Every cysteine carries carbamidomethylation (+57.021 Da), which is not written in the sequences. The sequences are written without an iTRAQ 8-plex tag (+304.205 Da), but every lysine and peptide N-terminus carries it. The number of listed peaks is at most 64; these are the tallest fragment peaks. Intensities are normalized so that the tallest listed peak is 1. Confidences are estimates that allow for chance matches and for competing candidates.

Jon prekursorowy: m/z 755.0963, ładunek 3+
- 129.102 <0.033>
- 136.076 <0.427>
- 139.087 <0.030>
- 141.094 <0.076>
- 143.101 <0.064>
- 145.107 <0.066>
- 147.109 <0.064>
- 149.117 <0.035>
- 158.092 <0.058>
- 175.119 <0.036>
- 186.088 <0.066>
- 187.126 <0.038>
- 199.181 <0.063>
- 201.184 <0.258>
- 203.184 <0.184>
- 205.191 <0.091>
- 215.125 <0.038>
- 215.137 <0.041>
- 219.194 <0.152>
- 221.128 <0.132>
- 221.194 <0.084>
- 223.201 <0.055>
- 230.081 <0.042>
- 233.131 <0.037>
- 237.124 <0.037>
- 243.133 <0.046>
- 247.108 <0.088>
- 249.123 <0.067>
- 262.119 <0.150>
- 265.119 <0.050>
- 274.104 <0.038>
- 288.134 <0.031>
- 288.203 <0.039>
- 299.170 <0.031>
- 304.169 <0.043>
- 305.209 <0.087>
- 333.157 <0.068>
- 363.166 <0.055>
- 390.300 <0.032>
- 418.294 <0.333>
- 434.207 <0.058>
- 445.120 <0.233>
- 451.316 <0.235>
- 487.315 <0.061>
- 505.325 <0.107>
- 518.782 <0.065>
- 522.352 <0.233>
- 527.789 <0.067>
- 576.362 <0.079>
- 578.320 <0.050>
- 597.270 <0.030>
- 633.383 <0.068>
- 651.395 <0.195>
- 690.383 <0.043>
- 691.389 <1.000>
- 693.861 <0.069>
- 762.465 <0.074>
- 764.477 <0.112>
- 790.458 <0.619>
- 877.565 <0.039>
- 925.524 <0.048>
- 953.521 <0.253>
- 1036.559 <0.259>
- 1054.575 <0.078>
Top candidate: LSADVYTFNALIEAK, probability 0.99
Modified residues: only the fixed ones | Molecular formula: C90[13C]14H167N23[15N]2O30 | Theoretical neutral mass: 2262.2721 Da | Error: -2.2 ppm | Cleavages seen: 12 of 14 | Observed mass: 2262.267 Da | Residues whose order the peaks leave open: F8-A10
Ion assignments:
y1 451.316
y2 522.352
y3 651.395
y4 764.477
y5 877.565
b1 418.294
b2 505.325
b3 576.362
b4 691.389
b5 790.458
b6 953.521
b7 1054.575
y3-H2O 633.383
b2-H2O 487.315
b7-H2O 1036.559
a1 390.300
a5 762.465
a6 925.524
int. NA-CO 158.092
int. NA 186.088
int. IE-CO 215.137
int. TF-CO 221.128
int. YT-CO 237.124
int. IE 243.133
int. YT-H2O 247.108
int. TF 249.123
int. FN 262.119
int. YT 265.119
int. SAD 274.104
int. NAL 299.170
int. FNA 333.157
int. TFN 363.166
int. TFNA 434.207
Y immonium 136.076
tag ion 305.209

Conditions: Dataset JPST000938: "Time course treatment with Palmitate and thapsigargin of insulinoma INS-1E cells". Species of origin: Rattus rattus. The sample: material: INS-1E insulinoma cells; strain: INS-1E. The sample was digested using trypsin. Instrument used: LTQ Orbitrap Velos. Fragmentation used: HCD.